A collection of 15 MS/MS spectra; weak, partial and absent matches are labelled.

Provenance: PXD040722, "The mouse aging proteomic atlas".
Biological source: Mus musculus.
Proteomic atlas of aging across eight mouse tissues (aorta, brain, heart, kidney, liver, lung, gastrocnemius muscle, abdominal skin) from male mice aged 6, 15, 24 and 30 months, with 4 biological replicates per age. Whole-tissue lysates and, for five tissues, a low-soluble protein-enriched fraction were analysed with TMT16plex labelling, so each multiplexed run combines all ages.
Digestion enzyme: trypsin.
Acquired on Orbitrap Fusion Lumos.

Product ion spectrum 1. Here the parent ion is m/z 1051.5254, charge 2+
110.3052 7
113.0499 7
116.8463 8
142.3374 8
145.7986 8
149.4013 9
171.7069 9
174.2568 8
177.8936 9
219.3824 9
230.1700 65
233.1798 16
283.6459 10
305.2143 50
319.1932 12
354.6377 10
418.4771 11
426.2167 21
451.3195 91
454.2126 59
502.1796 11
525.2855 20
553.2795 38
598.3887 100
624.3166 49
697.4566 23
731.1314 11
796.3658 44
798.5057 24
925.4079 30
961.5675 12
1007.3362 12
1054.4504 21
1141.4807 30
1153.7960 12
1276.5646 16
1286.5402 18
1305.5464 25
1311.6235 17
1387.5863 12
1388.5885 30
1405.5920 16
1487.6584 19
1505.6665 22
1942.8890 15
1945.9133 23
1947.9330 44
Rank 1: [+304.2071]-C[+45.9877]VAGDEESYTVFK[+304.2071]
Reliability: fairly high
Also possible: nothing close
Peak labels: 451.3195 -> y1, 598.3887 -> y2, 697.4566 -> y3, 798.5057 -> y4, 961.5675 -> y5, 454.2126 -> b1, 553.2795 -> b2, 624.3166 -> b3, 796.3658 -> b5, 925.4079 -> b6, 1054.4504 -> b7, 1141.4807 -> b8, 1405.5920 -> b10, 1286.5402 -> b9-H2O, 1387.5863 -> b10-H2O, 426.2167 -> a1, 525.2855 -> a2, 305.2143 -> whole tag

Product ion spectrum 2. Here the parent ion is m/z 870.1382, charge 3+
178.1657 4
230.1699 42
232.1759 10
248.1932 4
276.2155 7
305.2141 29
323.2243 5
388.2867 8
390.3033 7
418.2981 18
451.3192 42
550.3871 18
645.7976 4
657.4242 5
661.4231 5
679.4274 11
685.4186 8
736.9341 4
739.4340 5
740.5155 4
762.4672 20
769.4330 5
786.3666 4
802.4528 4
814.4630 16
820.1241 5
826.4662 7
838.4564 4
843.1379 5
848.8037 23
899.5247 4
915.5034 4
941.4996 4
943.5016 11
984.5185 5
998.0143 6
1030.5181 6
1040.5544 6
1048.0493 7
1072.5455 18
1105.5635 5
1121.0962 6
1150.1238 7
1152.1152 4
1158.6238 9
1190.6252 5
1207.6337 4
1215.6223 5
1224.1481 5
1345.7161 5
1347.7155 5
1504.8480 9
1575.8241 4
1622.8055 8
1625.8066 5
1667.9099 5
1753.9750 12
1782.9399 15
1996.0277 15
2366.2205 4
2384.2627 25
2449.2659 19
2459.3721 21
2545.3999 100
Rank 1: [+304.2071]-ID[-18.0106]VAEEEK[+304.2071]YDM[+15.9949]EVK[+304.2071]
Reliability: fairly high
Also possible: nothing close
Peak labels: 451.3192 -> y1, 550.3871 -> y2, 679.4274 -> y3, 826.4662 -> y4, 941.4996 -> y5, 998.0143 -> y11++, 418.2981 -> b1, 685.4186 -> b4, 814.4630 -> b5, 943.5016 -> b6, 1072.5455 -> b7, 1504.8480 -> b8, 1667.9099 -> b9, 1782.9399 -> b10, 661.4231 -> y3-H2O, 762.4672 -> y4-CH4SO, 1040.5544 -> y6-CH4SO, 390.3033 -> a1, 657.4242 -> a4, 915.5034 -> a6, 848.8037 -> prec-CH4SO+++, 305.2141 -> whole tag

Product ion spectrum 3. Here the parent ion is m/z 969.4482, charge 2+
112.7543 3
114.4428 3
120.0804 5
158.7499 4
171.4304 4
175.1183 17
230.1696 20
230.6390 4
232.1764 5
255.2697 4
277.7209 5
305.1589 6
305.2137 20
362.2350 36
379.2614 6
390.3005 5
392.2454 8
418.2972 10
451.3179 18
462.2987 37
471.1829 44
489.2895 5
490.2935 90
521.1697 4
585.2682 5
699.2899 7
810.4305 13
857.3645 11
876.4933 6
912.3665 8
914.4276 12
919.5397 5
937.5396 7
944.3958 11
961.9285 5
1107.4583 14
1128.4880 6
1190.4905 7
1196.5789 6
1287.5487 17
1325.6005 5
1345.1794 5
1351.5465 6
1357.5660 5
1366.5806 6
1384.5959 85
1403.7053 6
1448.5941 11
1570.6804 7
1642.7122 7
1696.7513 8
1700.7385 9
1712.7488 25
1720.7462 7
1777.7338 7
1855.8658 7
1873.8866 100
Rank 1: [+304.2071]-GQPPM[+15.9949]YSGTLDC[+45.9877]FR
Reliability: medium
Also possible: [+304.2071]-GQPP[+15.9949]MYSGTLDC[+45.9877]FR - very low
Same sequence; the site is what is uncertain.
Peak labels for the leading candidate: 175.1183 -> y1, 471.1829 -> y3, 699.2899 -> y5, 857.3645 -> y7, 944.3958 -> y8, 1107.4583 -> y9, 1351.5465 -> y11, 1448.5941 -> y12, 362.2350 -> b1, 490.2935 -> b2, 305.1589 -> y2-NH3, 1190.4905 -> y10-CH4SO, 1287.5487 -> y11-CH4SO, 1384.5959 -> y12-CH4SO, 1403.7053 -> b11-CH4SO, 462.2987 -> a2, 120.0804 -> F immonium, 305.2137 -> whole tag

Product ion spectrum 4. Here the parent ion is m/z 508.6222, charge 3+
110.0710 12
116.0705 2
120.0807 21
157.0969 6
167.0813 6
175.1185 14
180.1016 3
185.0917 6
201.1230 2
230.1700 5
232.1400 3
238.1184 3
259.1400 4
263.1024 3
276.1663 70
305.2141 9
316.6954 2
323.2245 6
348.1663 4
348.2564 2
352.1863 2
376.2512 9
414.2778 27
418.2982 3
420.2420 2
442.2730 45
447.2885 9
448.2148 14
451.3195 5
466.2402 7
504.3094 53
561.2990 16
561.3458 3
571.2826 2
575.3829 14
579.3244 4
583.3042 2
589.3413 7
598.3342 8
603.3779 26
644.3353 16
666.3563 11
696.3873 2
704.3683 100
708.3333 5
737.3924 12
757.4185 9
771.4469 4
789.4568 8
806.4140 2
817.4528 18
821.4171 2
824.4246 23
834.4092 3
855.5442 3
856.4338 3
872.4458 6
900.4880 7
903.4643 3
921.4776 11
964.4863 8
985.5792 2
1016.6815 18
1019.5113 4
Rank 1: [+304.2071]-AAGVPSASITW[+3.9949]R
Reliability: fairly high
Also possible: nothing close
Peak labels: 175.1185 -> y1, 466.2402 -> y3, 579.3244 -> y4, 666.3563 -> y5, 737.3924 -> y6, 824.4246 -> y7, 921.4776 -> y8, 376.2512 -> b1, 447.2885 -> b2, 504.3094 -> b3, 603.3779 -> b4, 348.1663 -> y2-NH3, 806.4140 -> y7-H2O, 903.4643 -> y8-H2O, 348.2564 -> a1, 575.3829 -> a4, 305.2141 -> whole tag

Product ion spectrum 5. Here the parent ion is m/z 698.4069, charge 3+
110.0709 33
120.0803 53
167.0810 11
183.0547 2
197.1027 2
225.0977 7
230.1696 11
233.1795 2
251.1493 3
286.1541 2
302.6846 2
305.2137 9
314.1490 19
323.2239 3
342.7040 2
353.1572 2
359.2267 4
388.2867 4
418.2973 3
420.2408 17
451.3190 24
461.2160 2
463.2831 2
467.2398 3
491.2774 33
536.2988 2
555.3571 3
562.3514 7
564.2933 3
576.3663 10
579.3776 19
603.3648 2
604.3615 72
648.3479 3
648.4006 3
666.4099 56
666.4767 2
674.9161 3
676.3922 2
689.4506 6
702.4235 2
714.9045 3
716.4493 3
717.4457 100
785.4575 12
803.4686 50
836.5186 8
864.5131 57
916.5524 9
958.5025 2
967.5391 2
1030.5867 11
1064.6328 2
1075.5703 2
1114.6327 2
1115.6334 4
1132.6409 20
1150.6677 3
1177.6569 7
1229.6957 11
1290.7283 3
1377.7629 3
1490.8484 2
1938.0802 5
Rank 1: [+304.2071]-DAILFPS[-18.0106]FIHSQK[+304.2071]
Reliability: low
Also possible: [+304.2071]-DALLFPS[-18.0106]FIHSQK[+304.2071] - very low
Mass alone cannot separate the I and L versions.
Peak labels for the leading candidate: 451.3190 -> y1, 579.3776 -> y2, 666.4099 -> y3, 803.4686 -> y4, 916.5524 -> y5, 1132.6409 -> y7, 1229.6957 -> y8, 420.2408 -> b1, 491.2774 -> b2, 604.3615 -> b3, 717.4457 -> b4, 864.5131 -> b5, 1030.5867 -> b7, 1177.6569 -> b8, 1290.7283 -> b9, 562.3514 -> y2-NH3, 648.4006 -> y3-H2O, 785.4575 -> y4-H2O, 1114.6327 -> y7-H2O, 463.2831 -> a2, 576.3663 -> a3, 689.4506 -> a4, 836.5186 -> a5, 167.0810 -> int. PS[-18.0106], 197.1027 -> int. HS-CO, 225.0977 -> int. HS, 251.1493 -> int. IH, 314.1490 -> int. FPS[-18.0106], 353.1572 -> int. HSQ, 461.2160 -> int. FPS[-18.0106]F, 467.2398 -> int. S[-18.0106]FIH, 564.2933 -> int. PS[-18.0106]FIH, 110.0709 -> H immonium, 120.0803 -> F immonium, 305.2137 -> whole tag

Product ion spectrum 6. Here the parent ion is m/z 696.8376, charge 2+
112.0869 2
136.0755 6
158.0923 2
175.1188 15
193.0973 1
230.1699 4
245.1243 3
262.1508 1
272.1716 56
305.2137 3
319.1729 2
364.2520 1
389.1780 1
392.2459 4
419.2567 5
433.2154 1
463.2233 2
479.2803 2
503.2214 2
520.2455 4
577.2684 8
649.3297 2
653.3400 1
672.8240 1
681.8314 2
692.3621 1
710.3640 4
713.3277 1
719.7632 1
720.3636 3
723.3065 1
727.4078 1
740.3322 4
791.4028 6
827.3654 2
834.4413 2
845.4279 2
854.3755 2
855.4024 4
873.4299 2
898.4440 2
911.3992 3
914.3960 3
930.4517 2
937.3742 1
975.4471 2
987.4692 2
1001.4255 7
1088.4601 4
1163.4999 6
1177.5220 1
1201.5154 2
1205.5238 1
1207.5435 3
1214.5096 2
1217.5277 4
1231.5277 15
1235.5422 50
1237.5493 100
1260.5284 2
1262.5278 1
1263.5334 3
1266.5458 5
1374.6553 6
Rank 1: [+304.2071]-SSSSGYGGGSSR
Reliability: high
Also possible: nothing close
Peak labels: 175.1188 -> y1, 262.1508 -> y2, 463.2233 -> y5, 520.2455 -> y6, 740.3322 -> y8, 827.3654 -> y9, 914.3960 -> y10, 1001.4255 -> y11, 392.2459 -> b1, 479.2803 -> b2, 653.3400 -> b4, 710.3640 -> b5, 873.4299 -> b6, 930.4517 -> b7, 987.4692 -> b8, 158.0923 -> y1-NH3, 245.1243 -> y2-NH3, 389.1780 -> y4-NH3, 503.2214 -> y6-NH3, 723.3065 -> y8-NH3, 692.3621 -> b5-H2O, 364.2520 -> a1, 845.4279 -> a6, 112.0869 -> R-NH3 immonium, 136.0755 -> Y immonium, 305.2137 -> whole tag

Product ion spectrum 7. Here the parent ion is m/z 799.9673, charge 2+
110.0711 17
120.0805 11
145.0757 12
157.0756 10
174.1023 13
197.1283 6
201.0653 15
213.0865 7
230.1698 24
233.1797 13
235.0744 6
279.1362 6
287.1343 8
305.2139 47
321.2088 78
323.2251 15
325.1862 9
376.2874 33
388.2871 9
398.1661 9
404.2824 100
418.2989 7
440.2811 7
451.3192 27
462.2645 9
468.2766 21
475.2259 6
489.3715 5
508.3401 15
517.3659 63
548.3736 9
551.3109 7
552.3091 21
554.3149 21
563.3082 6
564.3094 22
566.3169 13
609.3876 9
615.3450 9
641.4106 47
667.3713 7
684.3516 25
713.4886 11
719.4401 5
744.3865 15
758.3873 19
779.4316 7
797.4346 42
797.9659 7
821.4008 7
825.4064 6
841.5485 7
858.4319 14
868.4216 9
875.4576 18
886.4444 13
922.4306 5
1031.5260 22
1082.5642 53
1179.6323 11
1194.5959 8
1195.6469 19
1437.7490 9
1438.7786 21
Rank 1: [+304.2071]-VLPVQC[+45.9877]TGK[+304.2071]
Reliability: fairly high
Also possible: nothing close
Peak labels: 451.3192 -> y1, 508.3401 -> y2, 609.3876 -> y3, 758.3873 -> y4, 886.4444 -> y5, 1082.5642 -> y7, 1195.6469 -> y8, 404.2824 -> b1, 517.3659 -> b2, 713.4886 -> b4, 841.5485 -> b5, 376.2874 -> a1, 489.3715 -> a2, 325.1862 -> int. PVQ, 305.2139 -> whole tag

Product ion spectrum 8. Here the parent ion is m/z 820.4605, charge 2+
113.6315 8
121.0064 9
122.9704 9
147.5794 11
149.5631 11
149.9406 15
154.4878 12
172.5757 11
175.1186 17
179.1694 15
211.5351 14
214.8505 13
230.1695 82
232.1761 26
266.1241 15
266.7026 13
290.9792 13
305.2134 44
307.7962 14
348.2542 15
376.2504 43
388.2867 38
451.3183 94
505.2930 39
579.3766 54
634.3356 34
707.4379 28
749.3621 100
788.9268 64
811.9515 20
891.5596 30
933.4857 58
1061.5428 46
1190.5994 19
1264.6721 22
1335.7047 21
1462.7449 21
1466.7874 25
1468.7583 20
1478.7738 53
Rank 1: [+304.2071]-AEEN[+0.9840]ALQQK[+304.2071]
Reliability: high
Also possible: nothing close
Peak labels: 451.3183 -> y1, 579.3766 -> y2, 707.4379 -> y3, 891.5596 -> y5, 1264.6721 -> y8, 376.2504 -> b1, 505.2930 -> b2, 634.3356 -> b3, 749.3621 -> b4, 933.4857 -> b6, 1061.5428 -> b7, 348.2542 -> a1, 811.9515 -> prec-NH3++, 305.2134 -> whole tag

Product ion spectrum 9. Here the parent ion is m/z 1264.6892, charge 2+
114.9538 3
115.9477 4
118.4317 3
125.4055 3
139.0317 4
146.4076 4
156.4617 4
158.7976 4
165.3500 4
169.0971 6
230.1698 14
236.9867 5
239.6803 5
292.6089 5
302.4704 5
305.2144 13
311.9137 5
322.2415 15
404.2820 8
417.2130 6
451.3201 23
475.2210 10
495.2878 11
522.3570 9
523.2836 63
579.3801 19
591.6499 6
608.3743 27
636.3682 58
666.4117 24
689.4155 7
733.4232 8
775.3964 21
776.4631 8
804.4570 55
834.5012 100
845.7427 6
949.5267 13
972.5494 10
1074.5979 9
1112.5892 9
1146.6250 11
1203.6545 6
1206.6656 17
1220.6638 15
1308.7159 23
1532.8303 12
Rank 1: [+304.2071]-W[+31.9898]LPAPATFPVYDPASGAK[+304.2071]
Reliability: fairly high
Also possible: nothing close
Peak labels: 451.3201 -> y1, 522.3570 -> y2, 579.3801 -> y3, 666.4117 -> y4, 834.5012 -> y6, 949.5267 -> y7, 1112.5892 -> y8, 1308.7159 -> y10, 523.2836 -> b1, 636.3682 -> b2, 733.4232 -> b3, 804.4570 -> b4, 972.5494 -> b6, 1220.6638 -> b8, 495.2878 -> a1, 608.3743 -> a2, 776.4631 -> a4, 169.0971 -> int. PA, 417.2130 -> int. PATF, 475.2210 -> int. PVYD, 305.2144 -> whole tag

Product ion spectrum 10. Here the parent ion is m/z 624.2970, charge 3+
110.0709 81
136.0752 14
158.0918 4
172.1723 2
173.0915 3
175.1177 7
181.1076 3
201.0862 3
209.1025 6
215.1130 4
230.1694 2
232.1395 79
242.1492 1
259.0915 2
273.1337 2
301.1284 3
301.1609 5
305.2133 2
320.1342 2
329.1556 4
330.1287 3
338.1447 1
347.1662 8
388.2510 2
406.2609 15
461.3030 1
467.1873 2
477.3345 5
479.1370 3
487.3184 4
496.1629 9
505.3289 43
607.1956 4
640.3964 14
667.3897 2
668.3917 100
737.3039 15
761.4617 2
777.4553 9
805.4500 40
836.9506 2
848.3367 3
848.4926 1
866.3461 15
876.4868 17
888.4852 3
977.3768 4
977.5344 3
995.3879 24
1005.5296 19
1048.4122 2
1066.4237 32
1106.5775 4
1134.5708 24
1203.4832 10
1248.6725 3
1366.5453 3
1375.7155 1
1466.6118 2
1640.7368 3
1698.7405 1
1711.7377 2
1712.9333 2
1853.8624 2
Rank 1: [+304.2071]-TVYHAEEIQC[+45.9877]N[+0.9840]GR
Reliability: fairly high
Also possible: nothing close
Peak labels: 175.1177 -> y1, 232.1395 -> y2, 347.1662 -> y3, 496.1629 -> y4, 737.3039 -> y6, 866.3461 -> y7, 995.3879 -> y8, 1066.4237 -> y9, 1203.4832 -> y10, 1366.5453 -> y11, 406.2609 -> b1, 505.3289 -> b2, 668.3917 -> b3, 805.4500 -> b4, 876.4868 -> b5, 1005.5296 -> b6, 1134.5708 -> b7, 1375.7155 -> b9, 158.0918 -> y1-NH3, 215.1130 -> y2-NH3, 329.1556 -> y3-H2O, 479.1370 -> y4-NH3, 607.1956 -> y5-NH3, 848.3367 -> y7-H2O, 977.3768 -> y8-H2O, 1048.4122 -> y9-H2O, 487.3184 -> b2-H2O, 477.3345 -> a2, 640.3964 -> a3, 777.4553 -> a4, 848.4926 -> a5, 977.5344 -> a6, 1106.5775 -> a7, 173.0915 -> int. AE-CO, 181.1076 -> int. HA-CO, 201.0862 -> int. AE, 209.1025 -> int. HA, 242.1492 -> int. IQ, 259.0915 -> int. EE, 273.1337 -> int. YH-CO, 301.1284 -> int. YH, 320.1342 -> int. HAE-H2O, 330.1287 -> int. AEE, 338.1447 -> int. HAE, 467.1873 -> int. HAEE, 110.0709 -> H immonium, 136.0752 -> Y immonium, 305.2133 -> whole tag

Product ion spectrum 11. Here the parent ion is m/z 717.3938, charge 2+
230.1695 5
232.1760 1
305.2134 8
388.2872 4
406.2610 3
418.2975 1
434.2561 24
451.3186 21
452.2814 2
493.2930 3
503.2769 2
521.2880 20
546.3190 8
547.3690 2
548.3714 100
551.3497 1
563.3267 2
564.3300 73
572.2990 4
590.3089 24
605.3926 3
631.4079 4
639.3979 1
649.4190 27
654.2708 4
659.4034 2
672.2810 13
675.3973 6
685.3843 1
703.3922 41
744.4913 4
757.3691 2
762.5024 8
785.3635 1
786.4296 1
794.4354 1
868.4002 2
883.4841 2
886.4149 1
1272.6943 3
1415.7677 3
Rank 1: [+304.2071]-ESC[+47.9847]LTPK[+304.2071]
Reliability: low
Also possible: nothing close
Peak labels: 451.3186 -> y1, 548.3714 -> y2, 649.4190 -> y3, 762.5024 -> y4, 434.2561 -> b1, 521.2880 -> b2, 672.2810 -> b3, 785.3635 -> b4, 886.4149 -> b5, 631.4079 -> y3-H2O, 744.4913 -> y4-H2O, 503.2769 -> b2-H2O, 654.2708 -> b3-H2O, 868.4002 -> b5-H2O, 406.2610 -> a1, 493.2930 -> a2, 757.3691 -> a4, 305.2134 -> whole tag

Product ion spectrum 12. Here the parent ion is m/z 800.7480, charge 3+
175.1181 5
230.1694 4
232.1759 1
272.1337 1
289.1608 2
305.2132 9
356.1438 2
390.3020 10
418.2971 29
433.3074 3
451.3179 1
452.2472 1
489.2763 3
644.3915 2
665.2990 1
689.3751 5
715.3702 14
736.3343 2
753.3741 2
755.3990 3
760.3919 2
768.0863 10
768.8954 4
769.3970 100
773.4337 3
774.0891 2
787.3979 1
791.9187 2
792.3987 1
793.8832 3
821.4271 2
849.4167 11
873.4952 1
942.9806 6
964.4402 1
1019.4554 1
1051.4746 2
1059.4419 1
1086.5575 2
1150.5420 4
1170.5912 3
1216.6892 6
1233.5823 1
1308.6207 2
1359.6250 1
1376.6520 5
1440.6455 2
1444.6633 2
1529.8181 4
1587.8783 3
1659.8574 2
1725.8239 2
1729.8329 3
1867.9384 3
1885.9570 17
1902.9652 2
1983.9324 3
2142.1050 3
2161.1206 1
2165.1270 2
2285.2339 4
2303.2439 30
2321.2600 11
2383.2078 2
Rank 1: [+304.2071]-IPEEPTDK[+304.2071]S[+79.9663]PETVNR
Reliability: high
Also possible: nothing close
Peak labels: 175.1181 -> y1, 289.1608 -> y2, 489.2763 -> y4, 715.3702 -> y6, 418.2971 -> b1, 644.3915 -> b3, 773.4337 -> b4, 1086.5575 -> b7, 272.1337 -> y2-NH3, 1216.6892 -> y8-H3PO4, 1529.8181 -> y11-H3PO4, 942.9806 -> y14-H3PO4++, 1587.8783 -> b9-H3PO4, 390.3020 -> a1, 768.0863 -> prec-H3PO4+++, 356.1438 -> int. PEE, 305.2132 -> whole tag

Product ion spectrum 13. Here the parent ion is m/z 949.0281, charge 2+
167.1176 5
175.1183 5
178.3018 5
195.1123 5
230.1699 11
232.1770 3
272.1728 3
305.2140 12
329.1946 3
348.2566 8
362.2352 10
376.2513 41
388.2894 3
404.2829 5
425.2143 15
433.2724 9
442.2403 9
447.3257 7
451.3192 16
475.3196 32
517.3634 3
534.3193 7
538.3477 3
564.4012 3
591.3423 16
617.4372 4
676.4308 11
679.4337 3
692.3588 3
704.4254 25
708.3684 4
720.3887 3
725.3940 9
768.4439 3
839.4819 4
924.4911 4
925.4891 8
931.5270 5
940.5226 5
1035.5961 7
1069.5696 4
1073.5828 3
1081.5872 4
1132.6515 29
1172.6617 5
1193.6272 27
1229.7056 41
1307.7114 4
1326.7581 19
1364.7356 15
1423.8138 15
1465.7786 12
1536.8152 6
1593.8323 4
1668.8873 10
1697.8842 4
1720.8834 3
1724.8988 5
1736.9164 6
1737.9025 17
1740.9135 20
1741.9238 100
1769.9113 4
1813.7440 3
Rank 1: [+304.2071]-GATGLP[+15.9949]GVAGAP[+15.9949]GLP[+15.9949]GPR
Reliability: medium
Also possible: nothing close
Peak labels: 175.1183 -> y1, 272.1728 -> y2, 329.1946 -> y3, 442.2403 -> y4, 725.3940 -> y7, 924.4911 -> y10, 1193.6272 -> y13, 362.2352 -> b1, 433.2724 -> b2, 534.3193 -> b3, 591.3423 -> b4, 704.4254 -> b5, 1172.6617 -> b11, 425.2143 -> y4-NH3, 708.3684 -> y7-NH3, 676.4308 -> a5, 940.5226 -> prec-NH3++, 305.2140 -> whole tag

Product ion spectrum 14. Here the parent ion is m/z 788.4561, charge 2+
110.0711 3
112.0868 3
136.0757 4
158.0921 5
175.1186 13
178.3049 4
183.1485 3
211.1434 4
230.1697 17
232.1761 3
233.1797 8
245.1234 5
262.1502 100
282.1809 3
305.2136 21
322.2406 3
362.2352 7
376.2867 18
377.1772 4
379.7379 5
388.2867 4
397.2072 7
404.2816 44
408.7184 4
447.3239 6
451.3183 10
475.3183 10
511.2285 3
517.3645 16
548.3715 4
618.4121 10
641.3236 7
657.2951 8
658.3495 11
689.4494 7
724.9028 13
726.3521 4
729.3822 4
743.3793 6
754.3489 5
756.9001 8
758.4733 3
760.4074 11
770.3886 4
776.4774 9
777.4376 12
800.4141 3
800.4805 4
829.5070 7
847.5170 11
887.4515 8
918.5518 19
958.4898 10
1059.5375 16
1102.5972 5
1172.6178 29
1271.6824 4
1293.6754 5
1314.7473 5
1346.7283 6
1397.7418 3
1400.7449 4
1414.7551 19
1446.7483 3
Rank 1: [+304.2071]-VLTASAAPLADSR
Reliability: high
Also possible: nothing close
Peak labels: 175.1186 -> y1, 262.1502 -> y2, 377.1772 -> y3, 658.3495 -> y6, 729.3822 -> y7, 800.4141 -> y8, 887.4515 -> y9, 958.4898 -> y10, 1059.5375 -> y11, 1172.6178 -> y12, 404.2816 -> b1, 517.3645 -> b2, 618.4121 -> b3, 689.4494 -> b4, 776.4774 -> b5, 847.5170 -> b6, 918.5518 -> b7, 1314.7473 -> b11, 158.0921 -> y1-NH3, 245.1234 -> y2-NH3, 641.3236 -> y6-NH3, 758.4733 -> b5-H2O, 829.5070 -> b6-H2O, 376.2867 -> a1, 183.1485 -> int. PL-CO, 211.1434 -> int. PL, 282.1809 -> int. APL, 397.2072 -> int. PLAD, 112.0868 -> R-NH3 immonium, 305.2136 -> whole tag

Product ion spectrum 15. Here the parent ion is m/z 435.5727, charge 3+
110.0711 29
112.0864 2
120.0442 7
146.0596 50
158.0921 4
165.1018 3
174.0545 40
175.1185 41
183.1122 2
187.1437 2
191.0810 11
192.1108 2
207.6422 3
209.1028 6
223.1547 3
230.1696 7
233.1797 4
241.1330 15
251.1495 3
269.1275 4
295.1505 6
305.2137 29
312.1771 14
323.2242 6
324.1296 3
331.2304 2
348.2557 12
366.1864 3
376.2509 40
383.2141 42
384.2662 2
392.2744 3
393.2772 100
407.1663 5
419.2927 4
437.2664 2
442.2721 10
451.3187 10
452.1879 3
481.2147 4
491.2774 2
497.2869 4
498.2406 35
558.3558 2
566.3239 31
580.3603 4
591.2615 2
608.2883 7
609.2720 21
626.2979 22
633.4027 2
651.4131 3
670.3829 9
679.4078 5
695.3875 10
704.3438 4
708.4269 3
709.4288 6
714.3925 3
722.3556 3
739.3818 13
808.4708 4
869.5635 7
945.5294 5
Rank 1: [+304.2071]-AW[+3.9949]LQDAHR
Reliability: fairly high
Also possible: nothing close
Peak labels: 175.1185 -> y1, 312.1771 -> y2, 383.2141 -> y3, 192.1108 -> y3++, 498.2406 -> y4, 626.2979 -> y5, 739.3818 -> y6, 376.2509 -> b1, 566.3239 -> b2, 679.4078 -> b3, 158.0921 -> y1-NH3, 295.1505 -> y2-NH3, 366.1864 -> y3-NH3, 481.2147 -> y4-NH3, 608.2883 -> y5-H2O, 609.2720 -> y5-NH3, 722.3556 -> y6-NH3, 348.2557 -> a1, 651.4131 -> a3, 209.1028 -> int. AH, 324.1296 -> int. DAH, 452.1879 -> int. QDAH, 110.0711 -> H immonium, 112.0864 -> R-NH3 immonium, 305.2137 -> whole tag